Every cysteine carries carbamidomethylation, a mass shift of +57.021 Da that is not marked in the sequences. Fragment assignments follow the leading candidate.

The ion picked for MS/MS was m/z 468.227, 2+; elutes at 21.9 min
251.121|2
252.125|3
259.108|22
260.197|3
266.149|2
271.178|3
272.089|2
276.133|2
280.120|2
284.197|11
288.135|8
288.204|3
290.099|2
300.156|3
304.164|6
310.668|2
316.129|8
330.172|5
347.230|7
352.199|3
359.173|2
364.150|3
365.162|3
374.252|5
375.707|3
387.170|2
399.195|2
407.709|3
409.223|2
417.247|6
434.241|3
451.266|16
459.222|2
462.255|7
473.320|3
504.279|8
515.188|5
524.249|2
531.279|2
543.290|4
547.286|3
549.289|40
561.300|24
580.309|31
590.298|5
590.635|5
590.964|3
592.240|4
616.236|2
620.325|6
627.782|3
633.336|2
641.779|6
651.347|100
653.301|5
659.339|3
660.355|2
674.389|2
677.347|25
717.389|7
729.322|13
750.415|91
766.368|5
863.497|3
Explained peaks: y2+ +LK 260.197, y3+ +S 347.230, y4+ +D 462.255, y5+ +S 549.289, y6+ +A 620.325, y6++ 310.668, y7+ +G 677.347, b2+ +[-17.0265]-QF 259.108, b3+ +G 316.129, b4+ +A 387.170, y5-H2O+ 531.279, y7-H2O+ 659.339, y7-H2O++ 330.172, a3+ 288.135, a4+ 359.173, parent-H2O++ 459.222, internal-SDS-H2O 272.089, internal-FGA 276.133, internal-SDS 290.099
What it could be:
1. [-17.0265]-QFGASDSLK (firm)
Formula: C41H62N10O15
Monoisotopic mass: 934.4396 Da
Matched intensity: 26%
Bonds covered: 6 of 8
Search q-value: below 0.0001
Species: Myxococcus xanthus
Precursor neutral mass: 934.439 Da
Order not fixed by the main ion series: Q1-F2, L8-K9
Looks chimeric with: ALVAEYIR, charge 2, m/z 467.77; its peaks: b3+ 284.197, y2+ 288.204, y3+ 451.266, y4+ 580.309, y5+ 651.347, y6+ 750.415, y7+ 863.497

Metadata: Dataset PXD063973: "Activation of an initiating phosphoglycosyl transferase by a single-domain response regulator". The sample was sourced from Myxococcus xanthus DK 1622. Recorded for this sample: strain: DK1622 background; material: cells. Peptides were produced with trypsin as the protease. Instrument: Orbitrap Exploris 480, HCD.